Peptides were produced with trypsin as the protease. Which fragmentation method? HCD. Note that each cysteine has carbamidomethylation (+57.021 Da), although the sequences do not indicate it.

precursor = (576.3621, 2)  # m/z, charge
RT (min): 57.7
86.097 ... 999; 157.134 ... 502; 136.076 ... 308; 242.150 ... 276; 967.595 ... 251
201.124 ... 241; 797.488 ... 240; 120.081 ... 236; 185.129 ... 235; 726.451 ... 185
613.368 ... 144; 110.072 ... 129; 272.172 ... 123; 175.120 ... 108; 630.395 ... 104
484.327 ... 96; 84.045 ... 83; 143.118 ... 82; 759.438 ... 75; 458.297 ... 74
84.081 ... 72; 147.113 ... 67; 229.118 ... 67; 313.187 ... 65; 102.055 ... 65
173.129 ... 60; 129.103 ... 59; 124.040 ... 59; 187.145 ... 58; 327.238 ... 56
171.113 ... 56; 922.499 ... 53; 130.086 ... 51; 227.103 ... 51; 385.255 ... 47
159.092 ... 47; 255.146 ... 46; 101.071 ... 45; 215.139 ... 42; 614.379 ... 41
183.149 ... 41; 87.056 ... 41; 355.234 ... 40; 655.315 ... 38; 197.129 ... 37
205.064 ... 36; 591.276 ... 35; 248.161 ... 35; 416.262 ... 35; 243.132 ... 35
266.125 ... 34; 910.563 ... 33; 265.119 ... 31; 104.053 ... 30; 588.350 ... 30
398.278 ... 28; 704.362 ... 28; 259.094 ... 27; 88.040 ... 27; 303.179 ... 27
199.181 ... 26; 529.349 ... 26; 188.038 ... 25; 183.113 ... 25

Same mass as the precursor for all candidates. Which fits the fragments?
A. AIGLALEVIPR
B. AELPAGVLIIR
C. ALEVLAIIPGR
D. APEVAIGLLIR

The answer is AIGLALEVIPR, option A. The b and y ions that match come to 11 for A, 1 for B, 3 for C and 1 for D.

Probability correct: 0.99
Assignments:
L/I immonium: 86.097
a2+: 157.134
b3+: 242.150
y9+: 967.595
EV-CO internal: 201.124
y7+: 797.488
b2+: 185.129
y6+: 726.451
y5+: 613.368
y2+: 272.172
y1+: 175.120
y4+: 484.327
E-H2O immonium: 84.045
IG-CO internal: 143.118
EV internal: 229.118
E immonium: 102.055
a4+: 327.238
IG internal: 171.113
y3+: 385.255
y2-NH3+: 255.146
LE-CO internal: 215.139
b4+: 355.234
LE internal: 243.132